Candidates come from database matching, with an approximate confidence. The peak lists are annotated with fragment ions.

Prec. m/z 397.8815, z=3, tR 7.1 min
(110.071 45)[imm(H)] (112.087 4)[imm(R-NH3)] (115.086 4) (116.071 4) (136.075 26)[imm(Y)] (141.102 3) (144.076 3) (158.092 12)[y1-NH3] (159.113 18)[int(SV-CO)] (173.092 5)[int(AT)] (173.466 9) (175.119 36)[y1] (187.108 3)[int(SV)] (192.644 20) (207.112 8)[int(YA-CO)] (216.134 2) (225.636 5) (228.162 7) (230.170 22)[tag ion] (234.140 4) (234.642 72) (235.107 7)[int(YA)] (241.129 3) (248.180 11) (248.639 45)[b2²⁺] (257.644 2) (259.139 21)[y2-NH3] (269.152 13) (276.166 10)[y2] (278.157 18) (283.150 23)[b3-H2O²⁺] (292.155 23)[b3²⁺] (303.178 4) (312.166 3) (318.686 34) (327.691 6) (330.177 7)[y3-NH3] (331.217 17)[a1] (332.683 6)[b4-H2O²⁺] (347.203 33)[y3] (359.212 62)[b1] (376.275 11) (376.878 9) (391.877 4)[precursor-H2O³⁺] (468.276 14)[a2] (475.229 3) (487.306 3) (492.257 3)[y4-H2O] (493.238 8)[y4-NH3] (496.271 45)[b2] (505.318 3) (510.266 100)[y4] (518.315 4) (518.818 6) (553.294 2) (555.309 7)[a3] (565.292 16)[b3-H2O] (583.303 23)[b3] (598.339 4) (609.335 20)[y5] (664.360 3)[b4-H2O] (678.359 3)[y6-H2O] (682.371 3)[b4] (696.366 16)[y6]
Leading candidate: [TMT6plex]-EHSVYATR
How sure: 99%
Elemental formula: C49[13C]4H83N14[15N]O16; Precursor error: -1.7 ppm; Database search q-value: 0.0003; Source protein: Aspartate aminotransferase (CTHT_0000600, G0RYU4); Protein positions: 388-395; Organism: Chaetomium thermophilum; Neutral mass: 1190.623 Da

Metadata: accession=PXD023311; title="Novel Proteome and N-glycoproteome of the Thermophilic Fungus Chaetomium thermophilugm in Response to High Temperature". Source species: Thermochaetoides thermophila. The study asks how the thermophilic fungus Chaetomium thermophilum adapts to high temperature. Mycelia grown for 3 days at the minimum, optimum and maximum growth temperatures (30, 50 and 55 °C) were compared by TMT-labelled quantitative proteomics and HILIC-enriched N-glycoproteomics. Conditions of this sample: strain: CGMCC 3.17990; material: mycelium; medium: CCM medium; time: 3 days growth; temperature: 30, 50 and 55 °C mixed in one TMT set; fraction: 13. For digestion, trypsin was used. Setup: Q Exactive Plus, HCD.